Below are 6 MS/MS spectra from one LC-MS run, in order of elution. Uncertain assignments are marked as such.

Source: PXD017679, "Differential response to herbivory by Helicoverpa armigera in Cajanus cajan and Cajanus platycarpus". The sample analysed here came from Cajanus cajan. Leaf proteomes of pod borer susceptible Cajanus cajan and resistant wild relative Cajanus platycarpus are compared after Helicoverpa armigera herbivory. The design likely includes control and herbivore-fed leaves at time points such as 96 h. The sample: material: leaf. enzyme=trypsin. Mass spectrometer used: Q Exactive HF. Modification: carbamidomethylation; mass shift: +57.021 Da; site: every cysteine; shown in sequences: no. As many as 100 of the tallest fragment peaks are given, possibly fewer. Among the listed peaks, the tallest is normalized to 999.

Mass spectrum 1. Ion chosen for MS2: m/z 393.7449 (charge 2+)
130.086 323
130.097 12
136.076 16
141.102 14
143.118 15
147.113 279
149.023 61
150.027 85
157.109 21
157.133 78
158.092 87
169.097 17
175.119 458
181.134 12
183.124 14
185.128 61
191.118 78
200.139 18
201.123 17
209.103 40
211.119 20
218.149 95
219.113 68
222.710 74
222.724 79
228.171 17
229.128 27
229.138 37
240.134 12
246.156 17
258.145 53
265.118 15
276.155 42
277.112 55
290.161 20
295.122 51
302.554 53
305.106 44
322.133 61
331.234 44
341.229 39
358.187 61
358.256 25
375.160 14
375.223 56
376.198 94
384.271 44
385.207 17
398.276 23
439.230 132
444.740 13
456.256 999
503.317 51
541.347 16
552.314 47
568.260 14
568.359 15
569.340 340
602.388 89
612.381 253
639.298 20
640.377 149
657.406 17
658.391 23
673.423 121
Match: RALDLAK
Probability correct: 0.60
Alternatives: none close
Measured neutral mass: 785.475 Da
Ion assignments:
m/z 456.256: b4
m/z 569.340: b5
m/z 130.086: y1-17
m/z 147.113: y1
m/z 612.381: a6
m/z 640.377: b6
m/z 439.230: b4-17
m/z 218.149: y2
m/z 157.133: int AL-28
m/z 185.128: int AL
m/z 552.314: b5-17
m/z 331.234: y3
m/z 341.229: b3
m/z 211.119: b2-17
m/z 200.139: y2-18
m/z 201.123: y2-17
m/z 541.347: a5

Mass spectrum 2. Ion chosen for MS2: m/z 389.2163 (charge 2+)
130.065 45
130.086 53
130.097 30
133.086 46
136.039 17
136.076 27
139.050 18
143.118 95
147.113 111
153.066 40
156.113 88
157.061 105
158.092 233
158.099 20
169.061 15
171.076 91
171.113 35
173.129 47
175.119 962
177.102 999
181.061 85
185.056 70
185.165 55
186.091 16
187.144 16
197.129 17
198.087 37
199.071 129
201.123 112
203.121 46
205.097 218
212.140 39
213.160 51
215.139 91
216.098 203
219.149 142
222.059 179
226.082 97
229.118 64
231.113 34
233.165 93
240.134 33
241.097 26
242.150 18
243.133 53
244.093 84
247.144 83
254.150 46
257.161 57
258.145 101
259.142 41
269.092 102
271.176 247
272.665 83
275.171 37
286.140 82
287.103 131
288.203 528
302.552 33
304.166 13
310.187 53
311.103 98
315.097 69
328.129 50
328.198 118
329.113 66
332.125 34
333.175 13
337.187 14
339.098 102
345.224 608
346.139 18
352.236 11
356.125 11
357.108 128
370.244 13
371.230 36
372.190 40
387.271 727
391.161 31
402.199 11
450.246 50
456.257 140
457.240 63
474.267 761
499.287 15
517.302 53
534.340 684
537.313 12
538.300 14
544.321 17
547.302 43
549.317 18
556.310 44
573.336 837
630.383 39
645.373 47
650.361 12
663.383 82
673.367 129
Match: GFVEGIR
Probability correct: 0.80
Alternatives: none close
Measured neutral mass: 776.418 Da
Ion assignments:
m/z 177.102: a2
m/z 175.119: y1
m/z 573.336: y5
m/z 474.267: y4
m/z 345.224: y3
m/z 288.203: y2
m/z 271.176: y2-17
m/z 158.092: y1-17
m/z 205.097: b2
m/z 219.149: int FV-28
m/z 456.257: y4-18
m/z 328.198: y3-17
m/z 201.123: int VE-28
m/z 143.118: int GI-28
m/z 247.144: int FV
m/z 286.140: int VEG
m/z 229.118: int VE
m/z 457.240: y4-17
m/z 556.310: y5-17
m/z 171.113: int GI
m/z 304.166: b3

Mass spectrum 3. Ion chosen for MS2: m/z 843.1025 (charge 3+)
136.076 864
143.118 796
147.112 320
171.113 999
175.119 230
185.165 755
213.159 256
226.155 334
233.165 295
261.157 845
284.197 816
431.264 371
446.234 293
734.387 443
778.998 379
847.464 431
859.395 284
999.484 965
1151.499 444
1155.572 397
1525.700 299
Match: AVLFVPPKAPQDLYESYYNANK
Probability correct: 0.90
Alternatives: none close
Chemical formula: C119H175N27O34
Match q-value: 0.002
Measured neutral mass: 2526.286 Da
Ion assignments:
m/z 171.113: b2
m/z 999.484: y17^2
m/z 136.076: imm Y
m/z 261.157: y2
m/z 284.197: b3
m/z 143.118: a2
m/z 185.165: int VL-28
m/z 1151.499: y9
m/z 431.264: b4
m/z 226.155: int PK
m/z 147.112: y1
m/z 446.234: y4
m/z 859.395: y7
m/z 213.159: int VL

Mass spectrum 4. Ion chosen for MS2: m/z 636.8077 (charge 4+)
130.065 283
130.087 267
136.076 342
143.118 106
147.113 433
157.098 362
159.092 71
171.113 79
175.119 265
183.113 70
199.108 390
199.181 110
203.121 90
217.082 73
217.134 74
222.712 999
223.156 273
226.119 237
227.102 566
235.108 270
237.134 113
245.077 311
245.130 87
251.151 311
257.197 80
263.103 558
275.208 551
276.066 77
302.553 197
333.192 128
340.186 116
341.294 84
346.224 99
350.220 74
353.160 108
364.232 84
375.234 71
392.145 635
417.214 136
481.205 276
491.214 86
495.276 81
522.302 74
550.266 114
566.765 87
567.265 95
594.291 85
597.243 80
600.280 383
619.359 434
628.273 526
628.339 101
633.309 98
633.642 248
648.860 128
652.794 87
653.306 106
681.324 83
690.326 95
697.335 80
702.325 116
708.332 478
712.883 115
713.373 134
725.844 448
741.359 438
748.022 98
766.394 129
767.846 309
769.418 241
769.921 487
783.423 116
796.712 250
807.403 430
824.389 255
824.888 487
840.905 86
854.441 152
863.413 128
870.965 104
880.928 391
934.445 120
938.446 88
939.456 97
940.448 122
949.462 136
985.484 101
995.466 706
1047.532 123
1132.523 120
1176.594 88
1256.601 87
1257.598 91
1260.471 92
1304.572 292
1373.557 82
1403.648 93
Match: unassigned
Measured neutral mass: 2543.202 Da

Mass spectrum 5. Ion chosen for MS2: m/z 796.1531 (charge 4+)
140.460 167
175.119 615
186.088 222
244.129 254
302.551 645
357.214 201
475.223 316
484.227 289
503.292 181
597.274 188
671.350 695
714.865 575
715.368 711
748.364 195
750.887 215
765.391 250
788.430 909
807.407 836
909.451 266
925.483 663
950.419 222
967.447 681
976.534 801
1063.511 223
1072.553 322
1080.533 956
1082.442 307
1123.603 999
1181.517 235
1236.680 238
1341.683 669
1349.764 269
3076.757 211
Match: unassigned
Measured neutral mass: 3180.583 Da

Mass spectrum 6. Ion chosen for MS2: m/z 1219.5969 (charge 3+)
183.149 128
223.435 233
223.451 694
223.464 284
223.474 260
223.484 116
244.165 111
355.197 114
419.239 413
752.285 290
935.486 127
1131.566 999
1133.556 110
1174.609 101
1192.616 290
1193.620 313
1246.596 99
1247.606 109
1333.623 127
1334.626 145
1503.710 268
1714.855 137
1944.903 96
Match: no confident match
Measured neutral mass: 3655.769 Da